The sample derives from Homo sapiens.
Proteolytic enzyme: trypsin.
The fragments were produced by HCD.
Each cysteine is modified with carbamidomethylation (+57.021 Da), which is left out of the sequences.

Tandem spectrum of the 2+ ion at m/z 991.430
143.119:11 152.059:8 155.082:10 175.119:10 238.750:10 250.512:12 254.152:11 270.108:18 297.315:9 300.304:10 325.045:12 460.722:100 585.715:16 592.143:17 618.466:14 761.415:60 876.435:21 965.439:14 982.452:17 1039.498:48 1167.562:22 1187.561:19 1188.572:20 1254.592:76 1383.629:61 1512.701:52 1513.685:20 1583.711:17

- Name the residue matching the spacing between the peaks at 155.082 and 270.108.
  The step is 115.026; aspartate (D) has residue mass 115.027 and matches it.

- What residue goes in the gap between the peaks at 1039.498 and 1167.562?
  The observed gap, 128.064, agrees with the residue mass of glutamine (Q), 128.059.

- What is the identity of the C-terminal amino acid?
  Arginine [R].

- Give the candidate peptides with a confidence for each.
  1. GPDEAEESQYDSGIESLR (near certain)

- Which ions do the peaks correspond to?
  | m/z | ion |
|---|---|
| 175.119 | y1 |
| 761.415 | y7 |
| 876.435 | y8 |
| 1039.498 | y9 |
| 1167.562 | y10 |
| 1254.592 | y11 |
| 1383.629 | y12 |
| 1512.701 | y13 |
| 1583.711 | y14 |
| 155.082 | b2 |
| 270.108 | b3 |

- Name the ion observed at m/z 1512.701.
  The peak at m/z 1512.701 is assigned to y13, which represents the last 13 residues (EESQYDSGIESLR), charge 1+.

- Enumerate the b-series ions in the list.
  b2 and b3.